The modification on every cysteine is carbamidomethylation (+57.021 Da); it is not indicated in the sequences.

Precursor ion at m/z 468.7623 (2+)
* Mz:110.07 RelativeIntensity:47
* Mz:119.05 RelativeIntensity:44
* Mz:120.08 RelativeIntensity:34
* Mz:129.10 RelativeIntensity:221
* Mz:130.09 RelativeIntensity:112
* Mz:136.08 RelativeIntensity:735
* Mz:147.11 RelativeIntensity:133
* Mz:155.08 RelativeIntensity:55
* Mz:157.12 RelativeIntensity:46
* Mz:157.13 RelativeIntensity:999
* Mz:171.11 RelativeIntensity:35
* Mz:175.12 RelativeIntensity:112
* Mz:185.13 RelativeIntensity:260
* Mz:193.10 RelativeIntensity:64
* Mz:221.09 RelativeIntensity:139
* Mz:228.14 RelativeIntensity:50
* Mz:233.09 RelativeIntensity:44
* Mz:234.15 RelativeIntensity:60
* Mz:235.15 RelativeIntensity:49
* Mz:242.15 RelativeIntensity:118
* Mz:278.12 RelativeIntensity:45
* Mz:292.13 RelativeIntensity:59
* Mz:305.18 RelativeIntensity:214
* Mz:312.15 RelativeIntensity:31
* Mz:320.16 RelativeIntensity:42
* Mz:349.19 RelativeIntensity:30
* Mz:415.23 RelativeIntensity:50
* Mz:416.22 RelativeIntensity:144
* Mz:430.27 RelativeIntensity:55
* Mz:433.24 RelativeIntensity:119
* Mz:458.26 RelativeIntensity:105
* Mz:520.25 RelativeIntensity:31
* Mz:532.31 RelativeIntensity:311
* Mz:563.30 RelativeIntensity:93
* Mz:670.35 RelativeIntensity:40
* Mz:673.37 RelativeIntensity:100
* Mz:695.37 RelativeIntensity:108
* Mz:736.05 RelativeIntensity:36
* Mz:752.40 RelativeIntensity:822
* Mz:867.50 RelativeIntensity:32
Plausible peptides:
1) ALGYVQASK (prob. 99%)
Theoretical neutral mass: 935.5076 Da; Precursor error: +2.6 ppm; Explained intensity: 81%; Observed mass: 935.510 Da
Matched peaks:
147.11,y(1)
234.15,y(2)
305.18,y(3)
433.24,y(4)
532.31,y(5)
695.37,y(6)
752.40,y(7)
185.13,b(2)
242.15,b(3)
129.10,y(1)-H2O
130.09,y(1)-NH3
415.23,y(4)-H2O
416.22,y(4)-NH3
157.13,a(2)
171.11,int. LG
193.10,int. GY-CO
221.09,int. GY
228.14,int. VQ
320.16,int. GYV
136.08,immonium Y

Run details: The sample was obtained from Homo sapiens. The fragmentation method was HCD.